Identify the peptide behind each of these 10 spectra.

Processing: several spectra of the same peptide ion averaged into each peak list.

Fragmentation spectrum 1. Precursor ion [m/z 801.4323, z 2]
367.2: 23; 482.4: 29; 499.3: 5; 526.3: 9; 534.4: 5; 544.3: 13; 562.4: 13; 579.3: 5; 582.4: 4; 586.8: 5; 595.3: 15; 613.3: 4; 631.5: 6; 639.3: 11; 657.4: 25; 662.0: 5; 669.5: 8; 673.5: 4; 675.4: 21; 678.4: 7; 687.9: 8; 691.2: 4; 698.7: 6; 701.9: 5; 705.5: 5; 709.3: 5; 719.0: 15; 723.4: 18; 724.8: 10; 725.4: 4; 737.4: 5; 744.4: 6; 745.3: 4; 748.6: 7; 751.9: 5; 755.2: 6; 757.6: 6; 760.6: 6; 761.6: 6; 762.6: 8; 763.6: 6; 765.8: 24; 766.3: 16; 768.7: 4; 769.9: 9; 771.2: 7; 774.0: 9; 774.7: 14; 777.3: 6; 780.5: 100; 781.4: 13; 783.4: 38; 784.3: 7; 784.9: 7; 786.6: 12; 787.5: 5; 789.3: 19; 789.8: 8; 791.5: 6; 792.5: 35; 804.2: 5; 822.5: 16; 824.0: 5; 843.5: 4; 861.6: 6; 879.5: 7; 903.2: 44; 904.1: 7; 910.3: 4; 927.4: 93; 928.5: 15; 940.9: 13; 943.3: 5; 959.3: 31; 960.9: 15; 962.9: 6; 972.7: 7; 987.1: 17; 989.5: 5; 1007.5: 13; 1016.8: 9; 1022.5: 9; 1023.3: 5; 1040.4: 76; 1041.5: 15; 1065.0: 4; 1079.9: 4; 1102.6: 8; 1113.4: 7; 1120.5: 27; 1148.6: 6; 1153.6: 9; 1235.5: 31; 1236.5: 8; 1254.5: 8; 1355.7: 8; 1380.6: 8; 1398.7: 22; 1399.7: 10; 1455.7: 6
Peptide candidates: {"VFTTLIFGQLDYGK": "confident"}
Modified residues: none
Theoretical neutral mass: 1600.8501 Da
Species: Schizosaccharomyces pombe
Annotation: y_7 = 780.5, y_8 = 927.4, y_9 = 1040.4, prec-H2O++ = 792.5, b_11 = 1235.5, b_10 = 1120.5, b_6-H2O = 657.4, y_3 = 367.2, b_12 = 1398.7, b_6 = 675.4, y_6 = 723.4, b_7 = 822.5, y_5 = 595.3, y_9 13C = 1041.5, y_8 13C = 928.5, y_7 13C = 781.4, b_5 = 562.4, b_9 = 1007.5, b_5-H2O = 544.3, b_12 13C = 1399.7, y_10 = 1153.6, y_9-H2O = 1022.5, y_12-H2O++ = 669.5, b_10-H2O = 1102.6, y_12 = 1355.7, b_11 13C = 1236.5, b_8 = 879.5, y_12++ = 678.4, b_13 = 1455.7, y_13++ = 751.9, b_9-H2O = 989.5, a_5 = 534.4

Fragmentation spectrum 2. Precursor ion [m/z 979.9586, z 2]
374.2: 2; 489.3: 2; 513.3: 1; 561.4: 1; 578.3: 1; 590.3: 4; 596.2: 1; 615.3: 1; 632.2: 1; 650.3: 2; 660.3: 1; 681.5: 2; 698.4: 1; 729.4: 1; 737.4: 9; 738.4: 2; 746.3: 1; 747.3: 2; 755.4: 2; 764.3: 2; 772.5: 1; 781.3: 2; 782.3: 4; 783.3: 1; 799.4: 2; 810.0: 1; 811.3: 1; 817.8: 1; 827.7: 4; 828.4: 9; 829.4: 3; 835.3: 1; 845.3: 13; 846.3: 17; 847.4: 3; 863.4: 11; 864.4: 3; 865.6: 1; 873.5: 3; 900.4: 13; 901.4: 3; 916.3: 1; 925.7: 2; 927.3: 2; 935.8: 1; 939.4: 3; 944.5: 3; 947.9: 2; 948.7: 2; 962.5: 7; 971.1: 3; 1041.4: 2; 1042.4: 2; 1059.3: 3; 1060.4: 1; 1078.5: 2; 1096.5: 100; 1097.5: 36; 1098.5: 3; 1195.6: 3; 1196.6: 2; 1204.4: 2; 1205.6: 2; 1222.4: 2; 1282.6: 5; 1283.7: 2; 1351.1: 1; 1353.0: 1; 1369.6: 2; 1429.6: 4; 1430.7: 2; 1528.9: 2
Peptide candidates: {"VNGC[+57.0215]VM[+15.9949]SVPVYFTDAQR": "confident"}
Modified residues: carbamidomethylation on C4 and oxidation on M6
Theoretical neutral mass: 1957.9026 Da
Species: Schizosaccharomyces pombe
Annotation: y_9 = 1096.5, y_9 13C = 1097.5, b_8-NH3 = 846.3, b_8-H2O = 845.3, y_7 = 900.4, b_8 = 863.4, y_6 = 737.4, y_11 = 1282.6, y_5 = 590.3, y_12 = 1429.6, y_10 = 1195.6, y_7 13C = 901.4, b_8-NH3 13C = 847.4, b_8 13C = 864.4, y_15++ = 873.5, prec-H2O++ = 971.1, b_7-NH3 = 747.3, b_10-H2O = 1041.4, b_7 = 764.3, y_12 13C = 1430.7, y_6 13C = 738.4, y_11 13C = 1283.7, y_3 = 374.2, y_10 13C = 1196.6

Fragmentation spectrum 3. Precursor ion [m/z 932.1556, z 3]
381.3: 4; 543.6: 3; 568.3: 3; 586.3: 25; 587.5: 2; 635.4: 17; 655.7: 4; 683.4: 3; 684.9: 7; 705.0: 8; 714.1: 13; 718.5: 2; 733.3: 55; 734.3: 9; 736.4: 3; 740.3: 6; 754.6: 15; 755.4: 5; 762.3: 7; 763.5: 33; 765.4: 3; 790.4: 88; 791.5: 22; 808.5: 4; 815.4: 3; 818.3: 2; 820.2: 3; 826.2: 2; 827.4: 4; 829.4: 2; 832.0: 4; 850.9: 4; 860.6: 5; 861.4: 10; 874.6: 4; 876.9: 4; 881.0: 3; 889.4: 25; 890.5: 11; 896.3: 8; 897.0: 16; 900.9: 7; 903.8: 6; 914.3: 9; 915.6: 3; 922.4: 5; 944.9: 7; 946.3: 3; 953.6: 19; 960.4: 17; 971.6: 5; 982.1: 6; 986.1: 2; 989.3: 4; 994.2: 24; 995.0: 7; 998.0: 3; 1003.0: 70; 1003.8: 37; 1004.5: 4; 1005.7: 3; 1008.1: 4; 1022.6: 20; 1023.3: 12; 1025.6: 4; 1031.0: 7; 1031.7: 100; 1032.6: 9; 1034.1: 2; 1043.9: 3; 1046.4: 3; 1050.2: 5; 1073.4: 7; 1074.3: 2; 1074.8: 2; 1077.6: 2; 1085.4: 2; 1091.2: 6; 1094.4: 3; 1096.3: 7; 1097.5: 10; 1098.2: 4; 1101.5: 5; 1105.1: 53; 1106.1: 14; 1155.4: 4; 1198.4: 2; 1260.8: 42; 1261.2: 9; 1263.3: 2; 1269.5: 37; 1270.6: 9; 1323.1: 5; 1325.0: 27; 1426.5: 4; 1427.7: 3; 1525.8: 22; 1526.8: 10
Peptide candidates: {"WDEAVANRPSNSVVPVLAVGFPDVQK": "fairly confident"}
Modified residues: none
Theoretical neutral mass: 2793.4450 Da
Species: Schizosaccharomyces pombe
Annotation: b_20++ = 1031.7, y_7 = 790.4, b_19++ = 1003.0, y_6 = 733.3, b_21++ = 1105.1, b_24++ = 1260.8, y_12 = 1269.5, b_14++ = 763.5, b_25++ = 1325.0, y_5 = 586.3, y_8 = 889.4, b_19-H2O++ = 994.2, y_7 13C = 791.5, b_14 = 1525.8, b_20-H2O++ = 1022.6, b_18++ = 953.6, y_12++ = 635.4, y_9 = 960.4, b_13++ = 714.1, y_8 13C = 890.5, b_16++ = 861.4, y_21++ = 1097.5, b_14 13C = 1526.8, y_12 13C = 1270.6, a_8 = 914.3, b_13-H2O++ = 705.0, y_13++ = 684.9, y_5-H2O = 568.3

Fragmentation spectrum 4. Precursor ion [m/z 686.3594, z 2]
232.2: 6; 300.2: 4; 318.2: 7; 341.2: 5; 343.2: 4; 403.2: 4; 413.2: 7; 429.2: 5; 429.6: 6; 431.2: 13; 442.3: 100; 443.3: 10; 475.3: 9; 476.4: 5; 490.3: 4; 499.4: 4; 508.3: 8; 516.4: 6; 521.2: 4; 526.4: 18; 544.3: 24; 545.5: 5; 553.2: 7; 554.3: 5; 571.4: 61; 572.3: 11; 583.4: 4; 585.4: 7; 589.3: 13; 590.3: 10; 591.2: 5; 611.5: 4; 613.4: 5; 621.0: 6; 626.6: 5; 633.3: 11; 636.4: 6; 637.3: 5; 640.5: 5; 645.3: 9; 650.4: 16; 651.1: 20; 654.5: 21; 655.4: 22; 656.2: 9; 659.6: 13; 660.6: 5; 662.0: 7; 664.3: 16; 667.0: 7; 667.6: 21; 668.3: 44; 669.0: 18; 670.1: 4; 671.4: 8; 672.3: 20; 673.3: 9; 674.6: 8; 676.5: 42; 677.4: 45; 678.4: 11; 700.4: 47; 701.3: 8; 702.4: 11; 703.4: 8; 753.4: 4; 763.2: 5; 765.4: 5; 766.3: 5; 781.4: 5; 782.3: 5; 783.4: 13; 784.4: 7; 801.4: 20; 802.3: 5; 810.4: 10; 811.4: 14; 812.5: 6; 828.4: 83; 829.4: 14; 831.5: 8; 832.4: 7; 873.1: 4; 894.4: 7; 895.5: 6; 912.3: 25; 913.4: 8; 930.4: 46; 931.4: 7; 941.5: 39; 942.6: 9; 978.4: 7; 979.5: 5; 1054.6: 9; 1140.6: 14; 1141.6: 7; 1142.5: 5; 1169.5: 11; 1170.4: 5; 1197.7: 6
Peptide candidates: {"TTDLLQEEPLGR": "confident"}
Modified residues: none
Theoretical neutral mass: 1370.7042 Da
Species: Schizosaccharomyces pombe
Annotation: y_4 = 442.3, y_7 = 828.4, y_5 = 571.4, y_6 = 700.4, b_8 = 930.4, prec-H2O++ = 677.4, y_8 = 941.5, b_5 = 544.3, b_6-NH3 = 655.4, b_6 = 672.3, b_7 = 801.4, b_5-H2O = 526.4, y_7-NH3 = 811.4, b_10 = 1140.6, y_7 13C = 829.4, b_7-H2O = 783.4, b_4 = 431.2, y_10 = 1169.5, y_5 13C = 572.3, y_7-H2O = 810.4, y_4 13C = 443.3, y_9 = 1054.6, b_6 13C = 673.3, y_8 13C = 942.6, y_6 13C = 701.3, b_3 = 318.2, b_10 13C = 1141.6, b_8 13C = 931.4, b_4-H2O = 413.2, a_5 = 516.4, y_2 = 232.2, b_11 = 1197.7, y_7-NH3 13C = 812.5, b_7 13C = 802.3, y_10 13C = 1170.4, a_4 = 403.2, b_3-H2O = 300.2

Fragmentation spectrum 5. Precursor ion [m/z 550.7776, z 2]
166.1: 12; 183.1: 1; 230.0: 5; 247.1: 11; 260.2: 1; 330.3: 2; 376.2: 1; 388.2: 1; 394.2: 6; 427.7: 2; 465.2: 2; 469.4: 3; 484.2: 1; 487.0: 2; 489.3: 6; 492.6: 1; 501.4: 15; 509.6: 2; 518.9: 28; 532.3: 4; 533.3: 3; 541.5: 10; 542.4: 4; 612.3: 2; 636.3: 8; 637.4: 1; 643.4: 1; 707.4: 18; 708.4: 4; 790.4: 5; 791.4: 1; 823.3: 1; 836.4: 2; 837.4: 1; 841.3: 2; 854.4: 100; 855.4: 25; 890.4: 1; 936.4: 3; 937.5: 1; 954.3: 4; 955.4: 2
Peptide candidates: {"VM[+15.9949]FAM[+15.9949]TQIK": "confident"}
Modified residues: oxidation on M2 and oxidation on M5
Theoretical neutral mass: 1099.5406 Da
Annotation: y_7 = 854.4, y_7 13C = 855.4, y_6 = 707.4, y_8++ = 501.4, b_2 = 247.1, prec-H2O++ = 541.5, y_5 = 636.3, b_3 = 394.2, y_4 = 489.3, b_8 = 954.3, y_6 13C = 708.4, b_8-H2O = 936.4, b_5 = 612.3, b_4 = 465.2, y_7++ = 427.7, b_7 = 841.3, b_8 13C = 955.4, y_2 = 260.2, y_5 13C = 637.4, y_3 = 388.2

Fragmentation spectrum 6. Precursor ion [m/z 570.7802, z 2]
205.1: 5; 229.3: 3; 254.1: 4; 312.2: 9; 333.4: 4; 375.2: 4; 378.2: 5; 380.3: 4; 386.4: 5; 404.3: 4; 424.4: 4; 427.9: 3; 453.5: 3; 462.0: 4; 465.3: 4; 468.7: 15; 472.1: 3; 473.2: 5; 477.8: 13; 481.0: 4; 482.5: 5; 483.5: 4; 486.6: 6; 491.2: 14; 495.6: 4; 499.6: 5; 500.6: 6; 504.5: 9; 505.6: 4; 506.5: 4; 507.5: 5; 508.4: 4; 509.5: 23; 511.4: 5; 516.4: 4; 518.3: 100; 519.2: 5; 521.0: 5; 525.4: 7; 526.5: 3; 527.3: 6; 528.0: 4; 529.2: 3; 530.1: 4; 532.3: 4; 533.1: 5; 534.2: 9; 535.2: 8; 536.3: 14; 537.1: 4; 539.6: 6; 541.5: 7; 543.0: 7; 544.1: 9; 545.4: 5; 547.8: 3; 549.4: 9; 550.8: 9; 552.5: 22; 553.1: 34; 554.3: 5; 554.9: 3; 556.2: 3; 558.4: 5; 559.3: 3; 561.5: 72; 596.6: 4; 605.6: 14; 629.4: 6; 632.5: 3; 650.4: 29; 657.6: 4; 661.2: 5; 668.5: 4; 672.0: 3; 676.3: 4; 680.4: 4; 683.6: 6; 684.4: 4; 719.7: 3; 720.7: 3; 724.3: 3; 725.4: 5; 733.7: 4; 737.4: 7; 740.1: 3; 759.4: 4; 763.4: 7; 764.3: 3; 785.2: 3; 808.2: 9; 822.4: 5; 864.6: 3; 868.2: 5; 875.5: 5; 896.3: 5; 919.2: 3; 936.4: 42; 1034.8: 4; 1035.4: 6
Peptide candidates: {"YITSANSAQVS": "confident"}
Modified residues: none
Theoretical neutral mass: 1139.5459 Da
Species: Schizosaccharomyces pombe
Annotation: b_5-H2O = 518.3, prec-H2O++ = 561.5, b_9 = 936.4, b_6 = 650.4, y_5 = 491.2, b_5 = 536.3, y_6 = 605.6, b_8 = 808.2, y_8 = 763.4, b_7 = 737.4, b_5-H2O 13C = 519.2, b_3 = 378.2, y_2 = 205.1, y_7 = 676.3, b_4 = 465.3, y_4 = 404.3, y_8 13C = 764.3

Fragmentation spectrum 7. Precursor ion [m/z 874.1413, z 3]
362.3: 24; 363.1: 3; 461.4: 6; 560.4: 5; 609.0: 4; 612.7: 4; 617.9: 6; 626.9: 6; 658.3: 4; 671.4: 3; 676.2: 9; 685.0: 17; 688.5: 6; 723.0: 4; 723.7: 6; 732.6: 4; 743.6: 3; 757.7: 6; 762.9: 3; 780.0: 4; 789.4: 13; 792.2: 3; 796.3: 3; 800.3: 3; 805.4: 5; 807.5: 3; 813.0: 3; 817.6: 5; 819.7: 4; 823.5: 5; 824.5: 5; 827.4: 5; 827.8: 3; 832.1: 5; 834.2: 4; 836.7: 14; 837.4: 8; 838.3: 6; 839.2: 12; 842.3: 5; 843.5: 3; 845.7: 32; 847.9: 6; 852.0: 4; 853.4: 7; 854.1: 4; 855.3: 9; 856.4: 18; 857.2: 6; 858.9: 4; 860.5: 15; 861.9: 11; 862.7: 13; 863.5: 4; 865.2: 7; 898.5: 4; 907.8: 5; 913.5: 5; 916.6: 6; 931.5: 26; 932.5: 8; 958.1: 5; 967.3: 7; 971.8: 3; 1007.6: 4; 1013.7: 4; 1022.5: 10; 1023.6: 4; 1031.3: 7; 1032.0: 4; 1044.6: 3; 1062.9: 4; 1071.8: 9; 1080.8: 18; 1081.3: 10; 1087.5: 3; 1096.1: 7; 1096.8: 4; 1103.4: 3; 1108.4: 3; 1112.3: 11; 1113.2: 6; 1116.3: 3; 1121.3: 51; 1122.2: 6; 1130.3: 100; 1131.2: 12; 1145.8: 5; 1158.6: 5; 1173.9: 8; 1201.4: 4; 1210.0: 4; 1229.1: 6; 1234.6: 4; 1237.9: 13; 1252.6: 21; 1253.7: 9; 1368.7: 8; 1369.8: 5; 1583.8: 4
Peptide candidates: {"TTQVFPHSGPSIPLNIAATQVVSQK": "confident"}
Modified residues: none
Theoretical neutral mass: 2619.4021 Da
Species: Schizosaccharomyces pombe
Annotation: b_22++ = 1130.3, b_22-H2O++ = 1121.3, b_16++ = 845.7, y_9 = 931.5, y_3 = 362.3, b_12 = 1252.6, b_21++ = 1080.8, y_13++ = 685.0, y_8 = 860.5, b_16-H2O++ = 836.7, b_24++ = 1237.9, y_7 = 789.4, y_17++ = 861.9, b_12 13C = 1253.7, b_21-H2O++ = 1071.8, y_13 = 1368.7, y_9 13C = 932.5, y_21++ = 1096.1, y_6 = 688.5, b_12++ = 626.9, b_18++ = 916.6, y_9-H2O = 913.5, y_22++ = 1145.8, y_5 = 560.4, y_11 = 1158.6, y_13 13C = 1369.8, b_12-H2O = 1234.6, b_8 = 898.5, y_3 13C = 363.1, y_10 = 1044.6

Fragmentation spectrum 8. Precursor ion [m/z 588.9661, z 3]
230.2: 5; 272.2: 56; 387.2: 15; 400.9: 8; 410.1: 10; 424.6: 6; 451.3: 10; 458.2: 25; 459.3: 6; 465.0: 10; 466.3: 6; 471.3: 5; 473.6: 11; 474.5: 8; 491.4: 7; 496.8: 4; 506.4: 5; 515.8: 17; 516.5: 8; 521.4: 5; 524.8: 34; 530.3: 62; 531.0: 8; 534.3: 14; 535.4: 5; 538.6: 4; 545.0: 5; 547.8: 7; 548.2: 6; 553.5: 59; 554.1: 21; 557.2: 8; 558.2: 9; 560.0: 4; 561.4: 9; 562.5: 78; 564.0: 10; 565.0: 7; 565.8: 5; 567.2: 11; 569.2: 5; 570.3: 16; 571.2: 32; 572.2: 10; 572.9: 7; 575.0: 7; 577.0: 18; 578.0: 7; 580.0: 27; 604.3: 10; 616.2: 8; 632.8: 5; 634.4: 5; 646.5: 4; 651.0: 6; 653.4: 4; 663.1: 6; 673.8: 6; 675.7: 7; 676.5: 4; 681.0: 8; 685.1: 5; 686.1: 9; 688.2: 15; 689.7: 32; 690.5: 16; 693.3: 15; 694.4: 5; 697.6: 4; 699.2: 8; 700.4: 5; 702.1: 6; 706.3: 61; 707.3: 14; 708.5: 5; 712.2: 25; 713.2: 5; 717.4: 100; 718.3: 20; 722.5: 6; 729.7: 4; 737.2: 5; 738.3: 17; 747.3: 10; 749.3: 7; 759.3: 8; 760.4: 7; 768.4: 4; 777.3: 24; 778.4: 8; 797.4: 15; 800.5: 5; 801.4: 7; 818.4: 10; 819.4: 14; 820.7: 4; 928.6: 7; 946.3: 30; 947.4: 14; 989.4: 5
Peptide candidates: {"TM[+15.9949]LELITQLDGFDPR": "confident"}
Modified residues: oxidation on M2
Theoretical neutral mass: 1763.8764 Da
Species: Schizosaccharomyces pombe
Annotation: b_6 = 717.4, b_9++ = 530.3, y_6 = 706.3, y_2 = 272.2, y_9++ = 524.8, b_12++ = 689.7, b_6 13C = 718.3, y_9-H2O++ = 515.8, y_3 = 387.2, y_6 13C = 707.3, y_4 = 534.3, y_7 = 819.4, b_13++ = 747.3, b_5 = 604.3, y_7++ or b_7++ = 410.1, b_7 = 818.4, b_7-H2O++ = 400.9, y_4 13C = 535.4

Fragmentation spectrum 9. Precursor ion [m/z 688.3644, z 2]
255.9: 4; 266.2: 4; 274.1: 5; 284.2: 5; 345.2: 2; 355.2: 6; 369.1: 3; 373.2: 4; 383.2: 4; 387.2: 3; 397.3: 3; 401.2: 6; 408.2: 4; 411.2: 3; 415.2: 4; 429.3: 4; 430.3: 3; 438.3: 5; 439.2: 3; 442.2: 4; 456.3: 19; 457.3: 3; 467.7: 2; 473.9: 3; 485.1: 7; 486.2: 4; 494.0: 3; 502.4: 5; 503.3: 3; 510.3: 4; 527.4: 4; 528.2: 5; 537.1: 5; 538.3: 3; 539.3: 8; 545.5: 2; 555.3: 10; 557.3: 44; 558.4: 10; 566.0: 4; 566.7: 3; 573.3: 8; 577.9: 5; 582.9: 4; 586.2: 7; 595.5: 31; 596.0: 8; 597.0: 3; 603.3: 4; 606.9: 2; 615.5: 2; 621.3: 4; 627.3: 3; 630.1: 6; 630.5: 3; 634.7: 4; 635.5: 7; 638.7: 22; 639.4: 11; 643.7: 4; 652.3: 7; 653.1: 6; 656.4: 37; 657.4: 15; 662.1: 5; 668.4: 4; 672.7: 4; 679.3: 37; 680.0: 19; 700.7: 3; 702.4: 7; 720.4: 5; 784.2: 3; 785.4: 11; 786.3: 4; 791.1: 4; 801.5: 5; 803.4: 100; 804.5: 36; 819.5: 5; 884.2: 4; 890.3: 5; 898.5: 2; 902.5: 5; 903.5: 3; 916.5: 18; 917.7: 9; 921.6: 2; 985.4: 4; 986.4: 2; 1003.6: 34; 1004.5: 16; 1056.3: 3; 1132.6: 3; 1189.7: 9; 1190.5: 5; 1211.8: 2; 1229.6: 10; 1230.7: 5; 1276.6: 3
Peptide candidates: {"VSGESIFVTTAHK": "confident"}
Modified residues: none
Theoretical neutral mass: 1374.7143 Da
Species: Schizosaccharomyces pombe
Annotation: y_7 = 803.4, y_5 = 557.3, prec-H2O++ = 679.3, y_6 = 656.4, y_7 13C = 804.5, y_9 = 1003.6, y_11++ = 595.5, y_12++ = 638.7, y_4 = 456.3, y_8 = 916.5, y_9 13C = 1004.5, y_6 13C = 657.4, y_6-NH3 = 639.4, y_7-H2O = 785.4, b_6-H2O = 555.3, b_12 = 1229.6, y_5 13C = 558.4, y_11 = 1189.7, b_6 = 573.3, y_5-H2O = 539.3, b_7-H2O = 702.4, b_12 13C = 1230.7, b_8 = 819.5, y_2 = 284.2, y_4-H2O = 438.3, b_9-H2O = 902.5, b_7 = 720.4, y_11 13C = 1190.5, b_8-H2O = 801.5, y_2-H2O = 266.2, b_4 = 373.2, b_5-H2O = 442.2, y_7-H2O 13C = 786.3, y_4 13C = 457.3, b_9-H2O 13C = 903.5, y_12 = 1276.6, y_10 = 1132.6, a_4 = 345.2, y_8-H2O = 898.5

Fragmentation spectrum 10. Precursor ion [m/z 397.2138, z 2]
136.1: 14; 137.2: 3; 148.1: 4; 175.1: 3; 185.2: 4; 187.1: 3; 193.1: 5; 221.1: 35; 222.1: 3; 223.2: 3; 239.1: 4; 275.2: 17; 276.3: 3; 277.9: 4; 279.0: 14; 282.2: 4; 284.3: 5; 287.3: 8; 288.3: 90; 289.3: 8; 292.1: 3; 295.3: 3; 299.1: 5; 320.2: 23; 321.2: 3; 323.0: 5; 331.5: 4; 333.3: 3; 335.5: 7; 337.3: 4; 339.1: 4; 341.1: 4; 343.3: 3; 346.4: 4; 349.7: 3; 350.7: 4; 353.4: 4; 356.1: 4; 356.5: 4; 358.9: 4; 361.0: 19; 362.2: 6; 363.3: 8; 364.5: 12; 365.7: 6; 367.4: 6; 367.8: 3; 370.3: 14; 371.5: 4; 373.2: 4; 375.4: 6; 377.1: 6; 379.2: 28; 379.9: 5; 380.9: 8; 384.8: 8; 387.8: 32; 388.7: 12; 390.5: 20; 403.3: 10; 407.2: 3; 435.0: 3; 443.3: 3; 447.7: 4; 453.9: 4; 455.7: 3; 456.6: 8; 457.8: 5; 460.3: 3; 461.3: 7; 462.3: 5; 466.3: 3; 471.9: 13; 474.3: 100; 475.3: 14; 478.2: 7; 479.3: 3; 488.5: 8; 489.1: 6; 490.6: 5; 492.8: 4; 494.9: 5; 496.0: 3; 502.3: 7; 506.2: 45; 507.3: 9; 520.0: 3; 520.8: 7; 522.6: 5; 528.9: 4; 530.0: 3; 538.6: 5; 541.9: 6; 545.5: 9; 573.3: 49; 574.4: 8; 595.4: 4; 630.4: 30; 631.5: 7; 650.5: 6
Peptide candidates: {"YGVADIR": "confident"}
Modified residues: none
Theoretical neutral mass: 792.4130 Da
Species: Schizosaccharomyces pombe
Annotation: y_4 = 474.3, y_2 = 288.3, y_5 = 573.3, b_5 = 506.2, b_2 = 221.1, prec-H2O++ = 387.8, y_6 = 630.4, b_3 = 320.2, y_4 13C = 475.3, y_3 = 403.3, b_5 13C = 507.3, y_5 13C = 574.4, y_5++ = 287.3, y_6 13C = 631.5, a_2 = 193.1, b_4-H2O = 373.2, y_1 = 175.1

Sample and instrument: Species of origin: Schizosaccharomyces pombe. Fragmentation mode: CID. MS2 resolution: low (0.5 m/z tolerance).